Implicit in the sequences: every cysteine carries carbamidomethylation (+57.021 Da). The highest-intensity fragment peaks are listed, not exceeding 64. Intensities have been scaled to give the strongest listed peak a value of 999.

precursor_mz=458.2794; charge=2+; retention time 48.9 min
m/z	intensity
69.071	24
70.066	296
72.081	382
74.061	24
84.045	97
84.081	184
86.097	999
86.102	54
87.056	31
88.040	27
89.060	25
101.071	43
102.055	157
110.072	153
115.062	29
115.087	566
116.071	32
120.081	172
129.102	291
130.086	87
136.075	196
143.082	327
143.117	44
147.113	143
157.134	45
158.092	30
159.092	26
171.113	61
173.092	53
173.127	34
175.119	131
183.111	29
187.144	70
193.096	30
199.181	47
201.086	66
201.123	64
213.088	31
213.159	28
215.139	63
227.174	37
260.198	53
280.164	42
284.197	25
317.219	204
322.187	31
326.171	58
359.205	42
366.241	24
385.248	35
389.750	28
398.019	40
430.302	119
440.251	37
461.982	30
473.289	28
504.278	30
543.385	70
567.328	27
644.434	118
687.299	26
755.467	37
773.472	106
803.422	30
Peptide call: AAETLLGLK
Probability: 99%
Precursor error: +0.6 ppm | Explained intensity: 63% | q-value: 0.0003 | Order taken from the database: none
Explained peaks: 86.097 [L/I immonium] | 115.087 [a2] | 143.082 [b2] | 129.102 [y1-H2O] | 317.219 [y3] | 84.081 [K-NH3 immonium] | 102.055 [E immonium] | 147.113 [y1] | 430.302 [y4] | 644.434 [y6] | 773.472 [y7] | 84.045 [E-H2O immonium] | 130.086 [y1-NH3] | 543.385 [y5] | 187.144 [internal-TL-CO] | 201.086 [internal-AE] | 215.139 [internal-TL] | 171.113 [internal-LG] | 173.092 [internal-AE-CO] | 260.198 [y2] | 199.181 [internal-LL-CO] | 143.117 [internal-LG-CO] | 755.467 [y7-H2O] | 227.174 [internal-LL] | 385.248 [internal-TLLG] | 284.197 [internal-LLG] | 74.061 [T immonium]

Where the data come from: Protein digestion was performed with trypsin. Spectra were recorded on Q Exactive using HCD fragmentation.